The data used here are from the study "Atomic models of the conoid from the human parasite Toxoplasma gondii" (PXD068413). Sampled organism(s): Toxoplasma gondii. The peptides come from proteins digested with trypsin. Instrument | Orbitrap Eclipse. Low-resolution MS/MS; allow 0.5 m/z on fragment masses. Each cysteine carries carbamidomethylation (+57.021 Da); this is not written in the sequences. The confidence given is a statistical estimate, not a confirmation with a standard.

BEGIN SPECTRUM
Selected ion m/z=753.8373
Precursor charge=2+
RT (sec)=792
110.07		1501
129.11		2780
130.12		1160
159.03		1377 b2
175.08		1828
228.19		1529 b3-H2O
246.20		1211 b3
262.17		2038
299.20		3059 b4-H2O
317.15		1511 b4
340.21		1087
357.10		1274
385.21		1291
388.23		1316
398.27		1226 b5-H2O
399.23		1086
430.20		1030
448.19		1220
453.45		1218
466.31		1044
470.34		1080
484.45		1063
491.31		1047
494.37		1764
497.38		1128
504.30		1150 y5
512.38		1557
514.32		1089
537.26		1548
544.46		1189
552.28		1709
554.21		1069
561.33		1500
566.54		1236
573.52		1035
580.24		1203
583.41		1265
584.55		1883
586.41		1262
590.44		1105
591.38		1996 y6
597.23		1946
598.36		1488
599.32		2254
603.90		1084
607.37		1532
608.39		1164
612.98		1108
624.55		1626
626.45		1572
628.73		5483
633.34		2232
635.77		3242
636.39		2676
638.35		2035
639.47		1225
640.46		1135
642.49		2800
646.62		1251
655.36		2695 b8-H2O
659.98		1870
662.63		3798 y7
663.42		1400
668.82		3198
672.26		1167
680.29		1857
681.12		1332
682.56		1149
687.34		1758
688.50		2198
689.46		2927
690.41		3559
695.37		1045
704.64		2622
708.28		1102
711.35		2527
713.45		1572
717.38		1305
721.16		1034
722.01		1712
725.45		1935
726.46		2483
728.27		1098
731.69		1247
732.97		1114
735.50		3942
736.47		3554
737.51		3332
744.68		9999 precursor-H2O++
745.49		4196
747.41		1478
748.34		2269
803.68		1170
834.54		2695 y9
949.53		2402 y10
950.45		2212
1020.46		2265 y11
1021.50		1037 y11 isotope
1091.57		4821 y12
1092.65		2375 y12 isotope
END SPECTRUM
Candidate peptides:
1) SASAVAADGDASGDQGK - 0.99
PTMs: none
Calculated mass: 1505.6594 Da
Mass error: +0.4 ppm
Backbone bonds with an ion: 10 of 16
From protein: Na+/H+ exchanger NHE1 (TGME49_259200, S8F167)
Neutral mass: 1505.660 Da
Order not shown by the fragments: S1-A2, G9-D10, G13-K17